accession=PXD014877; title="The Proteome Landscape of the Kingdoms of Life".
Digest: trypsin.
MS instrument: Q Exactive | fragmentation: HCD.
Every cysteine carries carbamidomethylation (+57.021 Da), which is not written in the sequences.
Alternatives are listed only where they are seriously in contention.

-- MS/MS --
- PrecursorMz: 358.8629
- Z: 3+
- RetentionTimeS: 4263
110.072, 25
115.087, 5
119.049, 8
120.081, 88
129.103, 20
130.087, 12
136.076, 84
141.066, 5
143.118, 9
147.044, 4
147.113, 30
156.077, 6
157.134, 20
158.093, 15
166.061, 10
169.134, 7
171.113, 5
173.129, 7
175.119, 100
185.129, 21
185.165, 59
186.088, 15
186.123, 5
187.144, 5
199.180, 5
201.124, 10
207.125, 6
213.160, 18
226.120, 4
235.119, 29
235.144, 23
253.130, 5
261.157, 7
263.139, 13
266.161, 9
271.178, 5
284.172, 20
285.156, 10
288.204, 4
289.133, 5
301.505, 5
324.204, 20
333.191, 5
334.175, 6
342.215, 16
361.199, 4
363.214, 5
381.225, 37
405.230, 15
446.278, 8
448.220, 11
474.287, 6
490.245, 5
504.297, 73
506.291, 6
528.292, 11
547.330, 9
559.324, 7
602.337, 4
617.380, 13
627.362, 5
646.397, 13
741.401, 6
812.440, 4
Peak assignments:
  147.113 y1
  284.172 y2
  381.225 y3
  528.292 y4
  627.362 y5
  741.401 y6
  812.440 y7
  263.139 b2
  334.175 b3
  448.220 b4
  129.103 y1-H2O
  130.087 y1-NH3
  266.161 y2-H2O
  363.214 y3-H2O
  235.144 a2
  285.156 int. VAN
  110.072 H immonium
  120.081 F immonium
  136.076 Y immonium
Proposed peptide: YVANVFPHK
Posterior probability: 99%
Lower-ranked matches: none
PTMs: none; Calculated monoisotopic mass: 1073.5658 Da; Precursor mass error: +1.0 ppm; Share of listed intensity explained: 41%; Cleavages seen: 7 of 8; Residues whose order the peaks leave open: Y1-V2